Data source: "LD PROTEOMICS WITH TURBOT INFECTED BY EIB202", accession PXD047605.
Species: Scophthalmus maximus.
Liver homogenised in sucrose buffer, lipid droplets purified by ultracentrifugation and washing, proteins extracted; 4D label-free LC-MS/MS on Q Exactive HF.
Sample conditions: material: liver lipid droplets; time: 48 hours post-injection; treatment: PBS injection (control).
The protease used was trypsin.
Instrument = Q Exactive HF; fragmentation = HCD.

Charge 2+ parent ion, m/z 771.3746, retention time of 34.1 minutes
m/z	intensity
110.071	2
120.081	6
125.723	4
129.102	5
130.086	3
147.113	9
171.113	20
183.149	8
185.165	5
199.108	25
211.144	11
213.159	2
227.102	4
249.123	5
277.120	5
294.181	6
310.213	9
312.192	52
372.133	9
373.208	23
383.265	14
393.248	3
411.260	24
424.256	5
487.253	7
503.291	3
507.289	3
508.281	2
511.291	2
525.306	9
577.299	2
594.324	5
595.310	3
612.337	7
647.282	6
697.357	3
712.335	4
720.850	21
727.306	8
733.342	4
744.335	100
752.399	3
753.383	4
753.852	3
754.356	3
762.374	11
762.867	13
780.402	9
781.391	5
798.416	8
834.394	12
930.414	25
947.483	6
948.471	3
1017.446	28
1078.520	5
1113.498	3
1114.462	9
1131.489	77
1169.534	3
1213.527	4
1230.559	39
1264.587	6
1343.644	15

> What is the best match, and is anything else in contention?
TPLVNSWPC(+57.02)NPEK (prob. 99%)

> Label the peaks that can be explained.
y1-H2O (129.102); y1-NH3 (130.086); y1 (147.113); a2 (171.113); PL-CO internal (183.149); LV-CO internal (185.165); b2 (199.108); PL internal (211.144); LV internal (213.159); PE internal (227.102); b3-H2O (294.181); PLV internal (310.213); b3 (312.192); PC(+57.02)N internal (372.133); y3 (373.208); a4 (383.265); b4-H2O (393.248); b4 (411.260); PLVN internal (424.256); y4 (487.253); b5-H2O (507.289); b5-NH3 (508.281); PLVNS internal (511.291); b5 (525.306); b6-H2O (594.324); b6-NH3 (595.310); b6 (612.337); y5 (647.282); y12-NH3 2+ (712.335); y12 2+ (720.850); y6-NH3 (727.306); y6 (744.335); parent-H2O 2+ (762.374); parent-NH3 2+ (762.867); b7-H2O (780.402); b7-NH3 (781.391); b7 (798.416); y7 (930.414); y8 (1017.446); y9-NH3 (1114.462); y9 (1131.489); b10 (1169.534); y10-NH3 (1213.527); y10 (1230.559); y11 (1343.644)